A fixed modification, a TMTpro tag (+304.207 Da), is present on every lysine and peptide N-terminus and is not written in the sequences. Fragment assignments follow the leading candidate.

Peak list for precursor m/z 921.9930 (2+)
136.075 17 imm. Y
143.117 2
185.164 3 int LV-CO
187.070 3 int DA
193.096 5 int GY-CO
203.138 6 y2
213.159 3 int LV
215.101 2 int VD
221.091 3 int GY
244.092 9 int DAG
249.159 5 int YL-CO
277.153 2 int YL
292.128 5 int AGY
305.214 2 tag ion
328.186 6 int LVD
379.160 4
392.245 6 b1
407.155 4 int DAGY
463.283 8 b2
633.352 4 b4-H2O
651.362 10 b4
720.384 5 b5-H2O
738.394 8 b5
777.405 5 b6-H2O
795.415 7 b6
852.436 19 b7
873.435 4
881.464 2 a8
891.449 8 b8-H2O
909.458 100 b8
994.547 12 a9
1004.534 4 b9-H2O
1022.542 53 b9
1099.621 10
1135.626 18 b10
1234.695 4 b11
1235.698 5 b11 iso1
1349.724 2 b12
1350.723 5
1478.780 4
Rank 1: SASTSGGGILVDAGYLA
P(correct): 99%
Theoretical neutral mass: 1841.9695 Da; Precursor error: +1.0 ppm; Explained intensity: 92%; Bonds covered: 12 of 16; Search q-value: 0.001; Source protein: Carbonyl reductase [NADPH] 2 (Cbr2, P08074); Neutral mass: 1841.971 Da; Termini: one end was not made by the enzyme; Order taken from the database: S3-T4, A13-Y15, L16-A17

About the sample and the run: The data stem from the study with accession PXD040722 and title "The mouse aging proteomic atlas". Organism of origin: Mus musculus. Conditions of this sample: strain: C57BL/6J; genotype: wild type; mixed in run: ages 6, 15, 24 and 30 months. Proteins were proteolysed with trypsin. Data were collected on Orbitrap Fusion Lumos.